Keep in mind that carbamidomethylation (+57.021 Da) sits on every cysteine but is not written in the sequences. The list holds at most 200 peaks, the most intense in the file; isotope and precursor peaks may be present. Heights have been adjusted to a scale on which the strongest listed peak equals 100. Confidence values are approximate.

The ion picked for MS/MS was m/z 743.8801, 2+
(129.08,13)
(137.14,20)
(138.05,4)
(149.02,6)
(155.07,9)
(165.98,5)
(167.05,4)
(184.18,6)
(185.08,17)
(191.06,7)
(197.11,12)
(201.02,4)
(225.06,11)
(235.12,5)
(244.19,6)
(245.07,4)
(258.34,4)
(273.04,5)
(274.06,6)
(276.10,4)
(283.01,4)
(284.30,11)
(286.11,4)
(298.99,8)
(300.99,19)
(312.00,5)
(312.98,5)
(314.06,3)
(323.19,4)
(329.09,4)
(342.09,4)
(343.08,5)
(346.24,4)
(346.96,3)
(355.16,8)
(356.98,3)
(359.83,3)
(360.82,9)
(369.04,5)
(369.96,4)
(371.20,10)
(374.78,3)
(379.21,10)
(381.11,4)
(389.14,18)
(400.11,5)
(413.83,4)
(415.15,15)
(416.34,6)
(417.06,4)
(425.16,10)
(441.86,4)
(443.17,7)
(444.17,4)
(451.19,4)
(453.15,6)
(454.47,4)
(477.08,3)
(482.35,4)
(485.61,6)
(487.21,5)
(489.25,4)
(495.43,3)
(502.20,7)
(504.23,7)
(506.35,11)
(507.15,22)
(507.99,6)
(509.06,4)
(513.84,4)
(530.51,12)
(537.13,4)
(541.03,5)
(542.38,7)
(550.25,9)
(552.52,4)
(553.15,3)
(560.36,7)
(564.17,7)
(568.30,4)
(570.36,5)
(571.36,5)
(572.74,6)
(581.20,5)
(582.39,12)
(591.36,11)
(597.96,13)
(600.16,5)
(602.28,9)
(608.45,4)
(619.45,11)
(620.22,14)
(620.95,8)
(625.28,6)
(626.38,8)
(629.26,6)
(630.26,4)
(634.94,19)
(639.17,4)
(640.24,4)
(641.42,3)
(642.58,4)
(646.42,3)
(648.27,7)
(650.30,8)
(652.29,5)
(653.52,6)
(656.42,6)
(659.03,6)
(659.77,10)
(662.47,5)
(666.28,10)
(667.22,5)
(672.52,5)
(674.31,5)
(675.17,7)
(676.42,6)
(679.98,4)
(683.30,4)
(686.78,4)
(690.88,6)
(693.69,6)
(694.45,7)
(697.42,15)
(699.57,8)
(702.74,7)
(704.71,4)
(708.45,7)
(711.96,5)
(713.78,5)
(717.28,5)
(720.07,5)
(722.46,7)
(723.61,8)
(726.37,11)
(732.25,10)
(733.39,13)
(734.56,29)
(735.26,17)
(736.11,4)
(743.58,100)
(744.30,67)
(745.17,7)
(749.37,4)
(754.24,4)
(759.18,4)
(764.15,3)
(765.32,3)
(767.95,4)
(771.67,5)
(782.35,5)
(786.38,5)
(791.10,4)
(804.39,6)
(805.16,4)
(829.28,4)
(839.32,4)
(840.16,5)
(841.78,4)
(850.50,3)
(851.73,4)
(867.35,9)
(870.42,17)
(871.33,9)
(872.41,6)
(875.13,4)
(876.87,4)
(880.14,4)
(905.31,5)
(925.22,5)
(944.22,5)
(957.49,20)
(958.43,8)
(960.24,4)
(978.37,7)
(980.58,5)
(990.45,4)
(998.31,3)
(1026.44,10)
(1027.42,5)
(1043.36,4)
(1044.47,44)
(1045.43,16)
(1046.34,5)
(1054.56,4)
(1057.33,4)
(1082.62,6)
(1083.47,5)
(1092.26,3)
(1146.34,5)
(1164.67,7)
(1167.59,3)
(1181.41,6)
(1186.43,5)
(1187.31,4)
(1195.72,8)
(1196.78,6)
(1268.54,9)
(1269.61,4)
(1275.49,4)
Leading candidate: AFSHSSHLIGHQR[+10.0083]
Certainty: secure, 99%
Modified residues: a heavy SILAC label on R13
Elemental formula: C58[13C]6H97N19[15N]4O18
Intensity explained: 21%
Backbone bonds with an ion: 8 of 12
From protein: Zinc finger protein with KRAB and SCAN domains 8 (ZKSCAN8, Q15776)
Species: Homo sapiens
Observed mass: 1485.746 Da
Residues the ladder does not order: A1-F2, S3-H4, G10-Q12
Peak labels:
* 1044.47 = y9
* 734.56 = parent-H2O++
* 507.15 = y4
* 957.49 = y8
* 634.94 = y11++
* 870.42 = y7
* 185.08 = y1
* 1045.43 = y9 13C
* 415.15 = a4
* 620.22 = y5
* 733.39 = y6
* 425.16 = b4-H2O
* 867.35 = b8
* 1268.54 = y11
* 871.33 = y7 13C
* 602.28 = y5-H2O
* 958.43 = y8 13C
* 191.06 = a2
* 443.17 = b4
* 502.20 = a5
* 507.99 = y4 13C
* 201.02 = b2-H2O
* 754.24 = b7
* 1269.61 = y11 13C
* 489.25 = y4-H2O

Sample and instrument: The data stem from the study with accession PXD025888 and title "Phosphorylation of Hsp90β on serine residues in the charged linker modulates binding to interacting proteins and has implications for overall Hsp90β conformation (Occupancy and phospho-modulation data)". The origin of the sample is Homo sapiens. Mass spectrometer: Orbitrap Fusion. Fragment tolerance: 0.5 m/z.